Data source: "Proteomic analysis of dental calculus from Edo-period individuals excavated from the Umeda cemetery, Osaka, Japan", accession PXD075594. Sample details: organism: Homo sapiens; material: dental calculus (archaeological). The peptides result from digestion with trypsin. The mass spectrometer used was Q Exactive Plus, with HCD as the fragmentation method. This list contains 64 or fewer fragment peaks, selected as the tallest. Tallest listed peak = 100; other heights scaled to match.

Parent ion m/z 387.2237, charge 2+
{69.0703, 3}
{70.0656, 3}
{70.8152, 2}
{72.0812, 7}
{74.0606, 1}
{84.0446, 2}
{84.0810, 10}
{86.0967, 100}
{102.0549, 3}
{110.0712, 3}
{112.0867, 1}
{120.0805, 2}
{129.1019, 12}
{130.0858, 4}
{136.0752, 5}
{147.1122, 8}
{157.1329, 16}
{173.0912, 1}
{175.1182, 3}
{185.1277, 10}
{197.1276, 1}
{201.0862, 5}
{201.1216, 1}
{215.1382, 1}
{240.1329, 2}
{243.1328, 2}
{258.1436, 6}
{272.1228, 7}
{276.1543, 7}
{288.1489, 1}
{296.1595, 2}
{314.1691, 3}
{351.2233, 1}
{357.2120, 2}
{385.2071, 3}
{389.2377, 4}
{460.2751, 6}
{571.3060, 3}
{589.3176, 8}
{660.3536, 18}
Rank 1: LAEAELK [medium, 70%]; alternatively LAEALEK [very low, 20%]
The order of two neighbouring residues is in doubt.
Observed mass: 772.433 Da
Assignments for the first candidate: y1+ at 147.11; y3+ at 389.24; y4+ at 460.28; y5+ at 589.32; y6+ at 660.35; b2+ at 185.13; b3+ at 314.17; b4+ at 385.21; y1-H2O+ at 129.10; y1-NH3+ at 130.09; y5-H2O+ at 571.31; b3-H2O+ at 296.16; a2+ at 157.13; a4+ at 357.21; internal-AE-CO at 173.09; internal-AE at 201.09; internal-EL-CO at 215.14; internal-EL at 243.13; internal-AEA at 272.12; immonium E-H2O at 84.04; immonium K-NH3 at 84.08; immonium L/I at 86.10; immonium E at 102.05